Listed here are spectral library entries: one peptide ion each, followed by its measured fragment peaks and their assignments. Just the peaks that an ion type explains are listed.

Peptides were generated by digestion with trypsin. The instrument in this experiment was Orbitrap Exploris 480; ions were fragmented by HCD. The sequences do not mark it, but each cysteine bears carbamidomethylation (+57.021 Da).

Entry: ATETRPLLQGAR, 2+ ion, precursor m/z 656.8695
* 145.097,93 (a2)
* 155.081,130 (b2-H2O)
* 158.093,139 (y1-NH3)
* 173.092,138 (b2)
* 175.119,533 (y1)
* 284.124,107 (b3-H2O)
* 286.150,129 (y3-NH3)
* 303.177,85 (y3)
* 377.732,78 (y7^2)
* 506.306,1000 (y9^2)
* 544.320,81 (y5)
* 559.283,249 (b5)
* 647.865,504 (prec-H2O^2)
* 754.457,976 (y7)
* 769.413,86 (b7)
* 882.503,147 (b8)
* 893.537,128 (y8-NH3)
* 994.581,193 (y9-NH3)
* 1010.566,139 (b9)
* 1067.576,84 (b10)
* 1110.621,167 (a11)
* 1123.624,136 (y10-NH3)
* 1138.620,157 (b11)
Chance of being right: 0.99